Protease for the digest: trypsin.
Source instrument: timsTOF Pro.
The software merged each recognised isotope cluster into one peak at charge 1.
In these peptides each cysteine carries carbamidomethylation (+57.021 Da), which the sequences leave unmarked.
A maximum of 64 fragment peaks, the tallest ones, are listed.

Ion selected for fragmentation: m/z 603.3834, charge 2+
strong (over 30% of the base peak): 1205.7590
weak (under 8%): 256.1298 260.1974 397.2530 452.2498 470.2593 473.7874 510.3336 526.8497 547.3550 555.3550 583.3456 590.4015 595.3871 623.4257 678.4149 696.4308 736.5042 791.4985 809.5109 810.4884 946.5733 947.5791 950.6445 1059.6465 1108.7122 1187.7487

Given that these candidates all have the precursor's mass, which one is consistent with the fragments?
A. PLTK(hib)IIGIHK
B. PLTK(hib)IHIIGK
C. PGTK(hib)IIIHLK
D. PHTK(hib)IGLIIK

PGTK(hib)IIIHLK, option C. Count the b and y ions that match: 4 for A, 2 for B, 15 for C and 5 for D.

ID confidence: 90%
Ion assignments:
256.1298  b3
260.1974  y2
397.2530  y3
452.2498  b4-H2O
470.2593  b4
473.7874  b8^2+
510.3336  y4
583.3456  b5
623.4257  y5
678.4149  b6-H2O
696.4308  b6
736.5042  y6
791.4985  b7-H2O
809.5109  b7
946.5733  b8
950.6445  y7
1059.6465  b9
1108.7122  y9
1205.7590  precursor